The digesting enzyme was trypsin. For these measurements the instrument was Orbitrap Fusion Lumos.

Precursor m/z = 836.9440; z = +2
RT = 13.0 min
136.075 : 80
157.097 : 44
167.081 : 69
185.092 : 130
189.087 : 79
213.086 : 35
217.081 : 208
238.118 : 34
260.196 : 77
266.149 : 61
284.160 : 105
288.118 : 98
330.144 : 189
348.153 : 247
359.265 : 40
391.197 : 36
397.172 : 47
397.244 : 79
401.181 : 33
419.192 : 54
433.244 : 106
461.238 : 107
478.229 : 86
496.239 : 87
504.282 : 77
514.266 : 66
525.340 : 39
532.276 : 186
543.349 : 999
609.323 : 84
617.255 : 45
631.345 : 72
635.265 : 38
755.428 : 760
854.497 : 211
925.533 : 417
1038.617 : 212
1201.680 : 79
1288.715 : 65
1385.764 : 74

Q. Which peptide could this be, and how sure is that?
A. SEAPSYIAVPDPSVLK, 0.99

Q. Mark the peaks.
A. 260.196 = y2 +LK | 359.265 = y3 +V | 543.349 = y5 +PS | 755.428 = y7 +PD | 854.497 = y8 +V | 925.533 = y9 +A | 1038.617 = y10 +I | 1201.680 = y11 +Y | 1288.715 = y12 +S | 1385.764 = y13 +P | 217.081 = b2 +SE | 288.118 = b3 +A | 635.265 = b6 +PSY | 525.340 = y5-H2O | 617.255 = b6-H2O | 189.087 = a2 | 157.097 = int PS-CO | 167.081 = int PS-H2O | 185.092 = int PS | 213.086 = int PD | 266.149 = int PSV-H2O | 284.160 = int PSV | 330.144 = int PSY-H2O | 348.153 = int PSY | 397.172 = int PDPS | 397.244 = int PSVL | 419.192 = int APSY | 461.238 = int PSYI | 496.239 = int PDPSV | 532.276 = int PSYIA | 609.323 = int PDPSVL | 631.345 = int PSYIAV | 136.075 = Y immonium

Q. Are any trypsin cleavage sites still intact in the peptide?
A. None present.